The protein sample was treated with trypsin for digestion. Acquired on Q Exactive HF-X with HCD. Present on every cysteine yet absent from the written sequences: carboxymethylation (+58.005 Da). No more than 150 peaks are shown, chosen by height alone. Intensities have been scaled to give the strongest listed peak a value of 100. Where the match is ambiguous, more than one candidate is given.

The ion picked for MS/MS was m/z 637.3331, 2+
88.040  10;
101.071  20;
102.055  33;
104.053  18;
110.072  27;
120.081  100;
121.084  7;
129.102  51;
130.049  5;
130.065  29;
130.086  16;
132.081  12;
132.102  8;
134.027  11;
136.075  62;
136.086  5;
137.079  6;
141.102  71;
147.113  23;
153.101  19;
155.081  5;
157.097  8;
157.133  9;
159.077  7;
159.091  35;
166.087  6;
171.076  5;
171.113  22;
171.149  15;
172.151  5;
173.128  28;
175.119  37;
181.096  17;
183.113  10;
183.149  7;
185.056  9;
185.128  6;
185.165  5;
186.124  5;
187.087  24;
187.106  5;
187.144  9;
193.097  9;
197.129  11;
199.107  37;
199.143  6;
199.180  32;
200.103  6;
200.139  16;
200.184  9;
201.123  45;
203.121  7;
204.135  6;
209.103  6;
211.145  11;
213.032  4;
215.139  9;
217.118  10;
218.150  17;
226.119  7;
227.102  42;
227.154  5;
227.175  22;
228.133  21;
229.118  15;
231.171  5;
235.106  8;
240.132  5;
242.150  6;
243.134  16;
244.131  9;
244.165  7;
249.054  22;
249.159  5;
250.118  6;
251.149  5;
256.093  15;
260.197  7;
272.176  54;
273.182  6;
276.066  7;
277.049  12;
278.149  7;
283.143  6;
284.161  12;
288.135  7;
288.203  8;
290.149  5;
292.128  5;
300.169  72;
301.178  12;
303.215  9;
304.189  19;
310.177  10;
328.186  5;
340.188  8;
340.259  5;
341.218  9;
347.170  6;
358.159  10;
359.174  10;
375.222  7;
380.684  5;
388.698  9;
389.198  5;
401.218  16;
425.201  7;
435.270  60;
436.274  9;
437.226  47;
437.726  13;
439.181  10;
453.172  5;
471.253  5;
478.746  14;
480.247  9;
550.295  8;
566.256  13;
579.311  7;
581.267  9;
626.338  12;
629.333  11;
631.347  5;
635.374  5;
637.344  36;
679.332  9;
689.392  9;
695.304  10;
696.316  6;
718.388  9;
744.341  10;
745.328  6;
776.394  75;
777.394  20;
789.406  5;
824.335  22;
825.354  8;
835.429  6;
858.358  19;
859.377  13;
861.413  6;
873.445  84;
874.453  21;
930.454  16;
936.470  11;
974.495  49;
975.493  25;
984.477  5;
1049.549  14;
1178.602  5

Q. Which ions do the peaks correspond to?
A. 132.10 (y1), 288.20 (y2), 435.27 (y3), 550.30 (y4), 679.33 (y5), 776.39 (y6), 388.70 (y6++), 873.45 (y7), 437.23 (y7++), 974.50 (y8), 300.17 (b2), 401.22 (b3), 478.75 (y8-H2O++), 272.18 (a2), 425.20 (int. TPPE), 439.18 (int. PPED), 88.04 (Imm-D), 102.06 (Imm-E), 120.08 (Imm-F), 159.09 (Imm-W), 121.08 (Imm-F isotope), 273.18 (a2 isotope), 389.20 (y6++ isotope), 436.27 (y3 isotope), 437.73 (y7++ isotope), 777.39 (y6 isotope), 874.45 (y7 isotope), 975.49 (y8 isotope)

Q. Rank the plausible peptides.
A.
1. LWTPPEDFRL | almost certain

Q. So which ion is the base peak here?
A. Identity of m/z 120.081: Imm-F - the immonium ion of phenylalanine.

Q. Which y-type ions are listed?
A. y1, y2, y3, y4, y5, y6, y7 and y8.